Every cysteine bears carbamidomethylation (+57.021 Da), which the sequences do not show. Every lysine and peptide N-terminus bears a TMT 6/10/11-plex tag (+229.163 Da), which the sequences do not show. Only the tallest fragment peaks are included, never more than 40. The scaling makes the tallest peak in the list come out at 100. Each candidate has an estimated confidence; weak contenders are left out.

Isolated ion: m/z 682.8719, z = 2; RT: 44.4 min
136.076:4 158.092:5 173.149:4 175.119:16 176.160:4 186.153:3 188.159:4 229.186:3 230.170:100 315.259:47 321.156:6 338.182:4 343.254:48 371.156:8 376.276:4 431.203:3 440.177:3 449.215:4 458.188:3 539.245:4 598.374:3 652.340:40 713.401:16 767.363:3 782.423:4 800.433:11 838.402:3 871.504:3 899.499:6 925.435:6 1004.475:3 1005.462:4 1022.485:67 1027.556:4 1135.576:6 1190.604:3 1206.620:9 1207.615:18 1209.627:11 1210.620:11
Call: LPSADSVQYR (firm, 99%)
Modifications: only the fixed ones; Share of listed intensity explained: 82%; Bonds covered: 9 of 9; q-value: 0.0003; Precursor neutral mass: 1363.729 Da; Termini: one end was not made by the enzyme; Order not shown by the fragments: none
Assigned peaks: [(136.076, "imm. Y"), (158.092, "y_1-NH3"), (175.119, "y_1"), (230.170, "tag ion"), (315.259, "a_1"), (321.156, "y_2-NH3"), (338.182, "y_2"), (343.254, "b_1"), (371.156, "internal-PSAD"), (449.215, "y_3-NH3"), (458.188, "internal-PSADS"), (598.374, "b_4"), (652.340, "y_5"), (713.401, "b_5"), (767.363, "y_6"), (782.423, "b_6-H2O"), (800.433, "b_6"), (838.402, "y_7"), (871.504, "a_7"), (899.499, "b_7"), (925.435, "y_8"), (1004.475, "y_9-H2O"), (1005.462, "y_9-NH3"), (1022.485, "y_9"), (1027.556, "b_8")]

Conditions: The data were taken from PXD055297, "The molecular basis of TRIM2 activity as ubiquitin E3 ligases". Species in the dataset: Homo sapiens and Mus musculus. The sample: method: TMT isobaric labelling, high pH reversed-phase fractionation, nanoLC-MS/MS DDA; fraction: fraction 11. Enzyme used for proteolysis: trypsin. Fragmentation method: HCD.